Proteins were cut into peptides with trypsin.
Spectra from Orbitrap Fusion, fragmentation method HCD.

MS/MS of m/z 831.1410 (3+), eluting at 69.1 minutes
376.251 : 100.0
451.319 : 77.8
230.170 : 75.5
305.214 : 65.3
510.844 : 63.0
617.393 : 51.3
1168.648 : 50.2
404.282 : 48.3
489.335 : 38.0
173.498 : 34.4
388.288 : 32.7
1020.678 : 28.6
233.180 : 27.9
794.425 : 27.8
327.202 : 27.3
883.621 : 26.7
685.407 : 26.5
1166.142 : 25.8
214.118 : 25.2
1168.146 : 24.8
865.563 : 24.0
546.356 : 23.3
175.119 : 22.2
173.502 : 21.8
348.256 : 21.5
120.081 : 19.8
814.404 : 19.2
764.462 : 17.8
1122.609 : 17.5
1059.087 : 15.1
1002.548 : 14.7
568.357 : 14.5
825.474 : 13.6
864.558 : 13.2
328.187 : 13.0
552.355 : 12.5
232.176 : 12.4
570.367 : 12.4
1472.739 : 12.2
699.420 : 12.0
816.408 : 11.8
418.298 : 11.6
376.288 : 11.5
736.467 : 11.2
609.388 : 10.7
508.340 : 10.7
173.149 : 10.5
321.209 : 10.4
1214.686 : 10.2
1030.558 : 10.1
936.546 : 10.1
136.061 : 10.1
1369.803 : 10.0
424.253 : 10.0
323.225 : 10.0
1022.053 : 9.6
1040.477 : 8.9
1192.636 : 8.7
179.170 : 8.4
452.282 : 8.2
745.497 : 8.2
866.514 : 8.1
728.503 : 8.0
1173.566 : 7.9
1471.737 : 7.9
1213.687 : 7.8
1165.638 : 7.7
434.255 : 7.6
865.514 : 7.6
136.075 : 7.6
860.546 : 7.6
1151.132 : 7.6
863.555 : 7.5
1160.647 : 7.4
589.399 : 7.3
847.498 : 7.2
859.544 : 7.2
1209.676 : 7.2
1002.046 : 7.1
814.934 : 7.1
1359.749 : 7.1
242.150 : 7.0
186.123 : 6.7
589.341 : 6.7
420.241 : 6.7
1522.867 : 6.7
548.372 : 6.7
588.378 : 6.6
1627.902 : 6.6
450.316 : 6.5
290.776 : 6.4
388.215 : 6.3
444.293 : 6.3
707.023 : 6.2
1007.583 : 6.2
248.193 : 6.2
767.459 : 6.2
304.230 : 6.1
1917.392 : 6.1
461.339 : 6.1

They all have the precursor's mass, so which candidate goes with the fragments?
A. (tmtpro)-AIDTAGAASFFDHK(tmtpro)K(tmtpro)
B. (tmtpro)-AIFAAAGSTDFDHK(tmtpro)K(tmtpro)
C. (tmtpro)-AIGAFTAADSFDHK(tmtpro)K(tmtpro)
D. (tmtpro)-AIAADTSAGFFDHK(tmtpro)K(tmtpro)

Best fit: C
Count of matched b and y ions: 9 for A, 9 for B, 18 for C and 10 for D.

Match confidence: very high
What each peak is:
| m/z | ion |
|---|---|
| 451.319 | y1 +K(tmtpro) |
| 883.621 | y2 +K(tmtpro) |
| 1020.678 | y3 +H |
| 510.844 | y3(2+) |
| 568.357 | y4(2+) +D |
| 1369.803 | y6 +SF |
| 685.407 | y6(2+) |
| 1002.046 | y13(2+) |
| 376.251 | b1 +(tmtpro)-A |
| 489.335 | b2 +I |
| 546.356 | b3 +G |
| 617.393 | b4 +A |
| 764.462 | b5 +F |
| 865.514 | b6 +T |
| 936.546 | b7 +A |
| 1007.583 | b8 +A |
| 1122.609 | b9 +D |
| 1471.737 | b12 +SFD |
| 847.498 | b6-18 |
| 348.256 | a1 |
| 461.339 | a2 |
| 589.399 | a4 |
| 736.467 | a5 |
| 825.474 | prec-17(3+) |
| 242.150 | int. IGA |
| 120.081 | imm F |
| 305.214 | cleaved tag |
| 866.514 | b6 M+1 |
| 1002.548 | y13(2+) M+1 |
| 1472.739 | b12 M+1 |